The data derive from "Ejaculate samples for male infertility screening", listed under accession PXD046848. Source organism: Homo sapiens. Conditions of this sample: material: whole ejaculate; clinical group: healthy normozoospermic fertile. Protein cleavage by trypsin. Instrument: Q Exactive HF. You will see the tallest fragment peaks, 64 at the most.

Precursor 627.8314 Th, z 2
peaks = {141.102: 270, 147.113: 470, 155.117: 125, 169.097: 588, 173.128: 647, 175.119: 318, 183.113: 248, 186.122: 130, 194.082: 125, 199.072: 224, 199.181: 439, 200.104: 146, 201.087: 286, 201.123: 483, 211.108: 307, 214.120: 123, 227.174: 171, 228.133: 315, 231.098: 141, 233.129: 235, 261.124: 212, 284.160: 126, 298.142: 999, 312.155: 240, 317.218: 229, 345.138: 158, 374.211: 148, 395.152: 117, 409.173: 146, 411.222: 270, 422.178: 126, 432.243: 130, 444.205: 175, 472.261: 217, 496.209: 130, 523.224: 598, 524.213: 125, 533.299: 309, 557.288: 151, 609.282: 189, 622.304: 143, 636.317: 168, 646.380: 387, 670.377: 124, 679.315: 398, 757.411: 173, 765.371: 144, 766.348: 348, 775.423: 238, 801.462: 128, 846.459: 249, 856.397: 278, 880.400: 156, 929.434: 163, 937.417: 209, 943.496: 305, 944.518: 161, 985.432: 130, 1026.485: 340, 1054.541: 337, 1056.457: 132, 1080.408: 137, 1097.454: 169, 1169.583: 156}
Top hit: LSE(-h2o)PAELTDAVK, probable, 90%
Chemical formula: C55H91N13O20
Precursor error: -1.7 ppm
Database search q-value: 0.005
Residues the ladder does not order: L1-S2, A10-V11
Fragment annotation: y1 147.113, y3 317.218, y4 432.243, y5 533.299, y6 646.380, y7 775.423, y8 846.459, y9 943.496, y9 2+ 472.261, y10 1054.541, b2 201.123, b3 312.155, b6 609.282, y7-H2O 757.411, b2-H2O 183.113, a2 173.128, a3 284.160, PAE internal 298.142, E(-h2o)PAE internal 409.173, PAEL internal 411.222